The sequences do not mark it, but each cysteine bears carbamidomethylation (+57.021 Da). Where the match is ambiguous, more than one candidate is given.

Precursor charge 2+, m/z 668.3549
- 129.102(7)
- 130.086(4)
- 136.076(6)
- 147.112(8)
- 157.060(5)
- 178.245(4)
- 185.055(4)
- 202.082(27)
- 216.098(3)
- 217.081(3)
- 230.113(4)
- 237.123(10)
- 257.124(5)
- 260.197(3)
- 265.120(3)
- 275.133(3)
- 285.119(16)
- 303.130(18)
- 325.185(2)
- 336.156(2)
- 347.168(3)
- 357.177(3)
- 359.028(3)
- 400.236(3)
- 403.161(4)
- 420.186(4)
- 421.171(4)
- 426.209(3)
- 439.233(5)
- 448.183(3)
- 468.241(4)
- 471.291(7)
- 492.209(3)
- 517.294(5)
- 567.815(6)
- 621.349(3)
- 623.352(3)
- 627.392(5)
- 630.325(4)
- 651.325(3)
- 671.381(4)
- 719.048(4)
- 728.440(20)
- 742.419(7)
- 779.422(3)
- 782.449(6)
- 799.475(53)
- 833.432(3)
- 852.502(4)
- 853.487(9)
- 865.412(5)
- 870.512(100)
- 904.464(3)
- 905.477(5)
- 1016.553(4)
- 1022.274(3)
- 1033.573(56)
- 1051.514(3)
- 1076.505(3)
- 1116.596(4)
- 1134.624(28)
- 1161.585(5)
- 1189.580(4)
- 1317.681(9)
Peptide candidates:
* SNTYAATRPNLK (0.99)
Modified residues: none | Molecular formula: C57H94N18O19 | Calculated monoisotopic mass: 1334.6943 Da | Precursor error: +0.7 ppm | Backbone bonds with an ion: 9 of 11 | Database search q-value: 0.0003 | Protein: CoA-binding domain-containing protein (g.8941, A0A1B6EQS4) | Location: 22-33 | Measured neutral mass: 1334.695 Da | Peptide ends: one end was not made by the enzyme
Fragment ions:
m/z 129.10: y1-H2O+
m/z 130.09: y1-NH3+
m/z 136.08: Imm-Y
m/z 147.11: y1+
m/z 185.06: b2-NH3+
m/z 202.08: b2+
m/z 216.10: internal-NT
m/z 237.12: internal-TY-CO
m/z 260.20: y2+
m/z 265.12: internal-TY
m/z 275.13: a3+
m/z 285.12: b3-H2O+
m/z 303.13: b3+
m/z 325.19: internal-PNL
m/z 336.16: internal-TYA
m/z 448.18: b4-H2O+
m/z 471.29: y4+
m/z 517.29: y9++
m/z 567.82: y10++
m/z 627.39: y5+
m/z 728.44: y6+
m/z 782.45: y7-NH3+
m/z 799.48: y7+
m/z 852.50: y8-H2O+
m/z 853.49: y8-NH3+
m/z 865.41: b8+
m/z 870.51: y8+
m/z 1016.55: y9-NH3+
m/z 1033.57: y9+
m/z 1076.51: b10+
m/z 1134.62: y10+

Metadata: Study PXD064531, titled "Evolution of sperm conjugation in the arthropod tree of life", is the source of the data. Sample details: organism: Cuerna striata; material: spermatostyles (pooled from several males); extract: SDS-PAGE gel slice, in-gel tryptic digest; fraction: gel slice 2. Protein digestion was performed with trypsin. For these measurements the instrument was Orbitrap Fusion Lumos.